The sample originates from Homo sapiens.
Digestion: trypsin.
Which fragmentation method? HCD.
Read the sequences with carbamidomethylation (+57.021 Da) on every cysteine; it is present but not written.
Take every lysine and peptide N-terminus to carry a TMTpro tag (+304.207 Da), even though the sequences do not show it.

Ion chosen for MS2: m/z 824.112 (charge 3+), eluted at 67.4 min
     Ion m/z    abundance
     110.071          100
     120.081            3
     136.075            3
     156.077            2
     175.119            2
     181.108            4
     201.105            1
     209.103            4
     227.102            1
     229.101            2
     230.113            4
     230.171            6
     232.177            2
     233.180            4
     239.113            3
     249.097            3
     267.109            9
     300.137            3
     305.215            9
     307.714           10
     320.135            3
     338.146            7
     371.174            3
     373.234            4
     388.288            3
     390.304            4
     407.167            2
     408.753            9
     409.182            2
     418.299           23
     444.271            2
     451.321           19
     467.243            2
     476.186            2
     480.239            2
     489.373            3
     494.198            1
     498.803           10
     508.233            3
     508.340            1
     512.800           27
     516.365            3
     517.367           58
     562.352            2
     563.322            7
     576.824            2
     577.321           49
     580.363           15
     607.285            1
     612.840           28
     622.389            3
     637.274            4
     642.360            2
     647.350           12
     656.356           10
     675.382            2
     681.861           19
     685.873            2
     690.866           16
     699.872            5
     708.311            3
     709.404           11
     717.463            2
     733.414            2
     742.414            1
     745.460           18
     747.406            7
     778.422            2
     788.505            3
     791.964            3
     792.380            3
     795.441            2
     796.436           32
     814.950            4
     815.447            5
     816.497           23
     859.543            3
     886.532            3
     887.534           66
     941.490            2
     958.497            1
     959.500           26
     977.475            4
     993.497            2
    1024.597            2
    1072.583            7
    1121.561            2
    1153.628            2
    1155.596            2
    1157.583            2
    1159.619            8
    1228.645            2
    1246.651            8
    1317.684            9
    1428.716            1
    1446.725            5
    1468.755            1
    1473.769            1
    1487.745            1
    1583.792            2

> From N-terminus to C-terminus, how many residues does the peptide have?
17 amino acid residues.

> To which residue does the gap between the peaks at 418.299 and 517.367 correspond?
Difference 99.068, in line with valine (V) (residue mass 99.068).

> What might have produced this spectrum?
{"LVPMAAHEASSLYSEEK": "almost certain"}

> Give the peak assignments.
y1 (451.321), y2 (580.363), y3 (709.404), y4 (796.436), y5 (959.500), y6 (1072.583), y7 (1159.619), y8 (1246.651), y9 (1317.684), y10 (1446.725), y11 (1583.792), y15^2+ (977.475), b1 (418.299), b2 (517.367), b4 (745.460), b5 (816.497), b6 (887.534), b7 (1024.597), b7^2+ (512.800), b8 (1153.628), b8^2+ (577.321), b9^2+ (612.840), b10^2+ (656.356), b11^2+ (699.872), y2-H2O (562.352), y4-H2O (778.422), y5-H2O (941.490), y8-H2O (1228.645), y10-H2O (1428.716), b10-H2O^2+ (647.350), b11-H2O^2+ (690.866), b12-H2O^2+ (747.406), a1 (390.304), a2 (489.373), a4 (717.463), a5 (788.505), a6 (859.543), int(AH-CO) (181.108), int(PM-CO) (201.105), int(AH) (209.103), int(PM) (229.101), int(HE-CO) (239.113), int(HE-H2O) (249.097), int(HE) (267.109), int(PMA) (300.137), int(AHE-H2O) (320.135), int(AHE) (338.146), int(PMAA) (371.174), int(AAHE) (409.182), int(PMAAH) (508.233), int(PMAAHE) (637.274), immonium H (110.071), immonium Y (136.075), intact tag (305.215)